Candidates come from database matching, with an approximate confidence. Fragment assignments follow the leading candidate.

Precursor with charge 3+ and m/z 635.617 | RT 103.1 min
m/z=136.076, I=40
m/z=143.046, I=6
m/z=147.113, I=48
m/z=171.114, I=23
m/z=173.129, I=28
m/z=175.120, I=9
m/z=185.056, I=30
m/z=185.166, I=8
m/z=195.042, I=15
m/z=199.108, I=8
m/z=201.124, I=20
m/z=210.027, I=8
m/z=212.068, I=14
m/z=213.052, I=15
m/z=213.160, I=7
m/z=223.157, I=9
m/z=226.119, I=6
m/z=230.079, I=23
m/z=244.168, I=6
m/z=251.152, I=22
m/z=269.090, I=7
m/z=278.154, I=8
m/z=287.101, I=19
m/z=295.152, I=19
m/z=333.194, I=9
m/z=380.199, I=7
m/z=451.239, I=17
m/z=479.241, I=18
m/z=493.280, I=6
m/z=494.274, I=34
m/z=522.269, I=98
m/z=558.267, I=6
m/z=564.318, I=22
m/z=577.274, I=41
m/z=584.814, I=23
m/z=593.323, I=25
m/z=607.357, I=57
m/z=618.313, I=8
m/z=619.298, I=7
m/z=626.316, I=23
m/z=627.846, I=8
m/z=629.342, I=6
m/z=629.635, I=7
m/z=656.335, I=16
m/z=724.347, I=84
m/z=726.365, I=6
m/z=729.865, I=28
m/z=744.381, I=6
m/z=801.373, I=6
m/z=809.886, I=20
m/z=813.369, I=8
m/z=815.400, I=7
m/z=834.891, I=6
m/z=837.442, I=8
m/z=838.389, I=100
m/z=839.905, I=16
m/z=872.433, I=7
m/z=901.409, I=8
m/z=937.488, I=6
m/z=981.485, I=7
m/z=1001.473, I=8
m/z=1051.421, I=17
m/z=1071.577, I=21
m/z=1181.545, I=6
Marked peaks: 147.113 -> y1, 278.154 -> y2, 577.274 -> y5, 724.347 -> y6, 837.442 -> y7, 981.485 -> y9, 656.335 -> y12²⁺, 729.865 -> y13²⁺, 809.886 -> y14²⁺, 838.389 -> y15²⁺, 230.079 -> b2, 287.101 -> b3, 801.373 -> y14-NH3²⁺, 212.068 -> b2-H2O, 213.052 -> b2-NH3, 269.090 -> b3-H2O
Ranked matches:
1. DNGC[+57.0215]FRSSGSLFNNAMK (99%)
Explained intensity: 37% | Backbone bonds with an ion: 10 of 16 | Protein: Murinoglobulin-1 (Mug1, P28665) | Species: Mus musculus | Precursor neutral mass: 1903.829 Da | Order not fixed by the main ion series: D1-N2, R6-S8, G9-S10, N13-A15

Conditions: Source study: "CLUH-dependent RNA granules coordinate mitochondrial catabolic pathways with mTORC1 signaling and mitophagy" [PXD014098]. Source organism: Mus musculus. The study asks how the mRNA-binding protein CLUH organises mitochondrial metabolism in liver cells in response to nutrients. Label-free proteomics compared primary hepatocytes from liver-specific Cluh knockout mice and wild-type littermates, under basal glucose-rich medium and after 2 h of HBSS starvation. The proteins were cleaved with trypsin. Data were collected with HCD fragmentation on Q Exactive.